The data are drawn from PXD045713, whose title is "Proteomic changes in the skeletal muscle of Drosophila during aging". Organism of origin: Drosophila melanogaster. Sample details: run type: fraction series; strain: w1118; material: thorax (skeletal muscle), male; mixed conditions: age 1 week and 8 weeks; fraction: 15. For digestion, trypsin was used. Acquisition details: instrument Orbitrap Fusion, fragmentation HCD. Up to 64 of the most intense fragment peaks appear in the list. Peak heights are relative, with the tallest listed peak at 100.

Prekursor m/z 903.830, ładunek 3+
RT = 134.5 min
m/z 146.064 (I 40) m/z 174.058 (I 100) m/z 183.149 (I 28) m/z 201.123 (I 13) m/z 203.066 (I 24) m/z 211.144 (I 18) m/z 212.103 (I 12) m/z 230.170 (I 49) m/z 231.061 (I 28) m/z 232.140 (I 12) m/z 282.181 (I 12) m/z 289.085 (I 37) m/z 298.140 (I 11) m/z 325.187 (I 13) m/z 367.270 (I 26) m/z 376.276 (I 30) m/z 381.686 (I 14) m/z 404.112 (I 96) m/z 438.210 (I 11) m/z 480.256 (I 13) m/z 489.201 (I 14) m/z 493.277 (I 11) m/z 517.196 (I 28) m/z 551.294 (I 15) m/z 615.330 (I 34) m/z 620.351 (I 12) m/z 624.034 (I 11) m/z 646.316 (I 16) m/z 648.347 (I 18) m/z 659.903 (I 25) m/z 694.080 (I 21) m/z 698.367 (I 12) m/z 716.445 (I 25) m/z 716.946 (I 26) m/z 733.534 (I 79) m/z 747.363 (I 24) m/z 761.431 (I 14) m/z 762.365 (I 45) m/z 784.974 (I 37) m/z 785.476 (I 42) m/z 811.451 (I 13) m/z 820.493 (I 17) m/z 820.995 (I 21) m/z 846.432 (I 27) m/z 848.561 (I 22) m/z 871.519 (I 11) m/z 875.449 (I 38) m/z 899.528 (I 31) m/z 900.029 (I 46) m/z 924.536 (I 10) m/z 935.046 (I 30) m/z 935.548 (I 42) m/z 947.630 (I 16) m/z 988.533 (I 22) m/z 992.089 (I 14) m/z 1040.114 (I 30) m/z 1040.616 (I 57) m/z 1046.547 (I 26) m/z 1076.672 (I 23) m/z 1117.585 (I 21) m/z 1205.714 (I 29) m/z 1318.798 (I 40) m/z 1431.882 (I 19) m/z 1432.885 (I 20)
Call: [Acetyl]-MDDLNPLAGTAHLLEEVDK[TMT6plex]K[TMT6plex]
P(correct): 90%
Also possible: none found
Modifications: acetylation on the N-terminus, a TMT 6/10/11-plex tag on K19 and a TMT 6/10/11-plex tag on K20; Elemental formula: C113[13C]8H199N27[15N]2O38S; Share of listed intensity explained: 72%
Peak labels: 146.064: a1; 174.058: b1; 183.149: int. PL-CO; 203.066: int. DD-CO; 211.144: int. PL; 212.103: int. NP; 230.170: whole tag; 231.061: int. DD; 282.181: int. PLA; 289.085: b2; 325.187: int. LNP; 367.270: y2²⁺; 376.276: y1; 404.112: b3; 489.201: a4; 493.277: int. HLLE; 517.196: b4; 659.903: y7²⁺; 716.445: y8²⁺; 716.946: y8²⁺+i; 733.534: y2; 784.974: y9²⁺; 785.476: y9²⁺+i; 820.493: y10²⁺; 820.995: y10²⁺+i; 848.561: y3; 899.528: y12²⁺; 900.029: y12²⁺+i; 935.046: y13²⁺; 935.548: y13²⁺+i; 947.630: y4; 1040.114: y15²⁺; 1040.616: y15²⁺+i; 1076.672: y5; 1205.714: y6; 1318.798: y7; 1431.882: y8; 1432.885: y8+i
Further peaks fit a co-eluting peptide: [TMT6plex]-QAADM[Oxidation]ILLDDNFASIVTGVEEGR (3+), giving 232.140: y2; 615.330: b4; 646.316: y6; 747.363: y7; 762.365: b5; 846.432: y8; 875.449: b6; 988.533: b7; 1046.547: y10; 1117.585: y11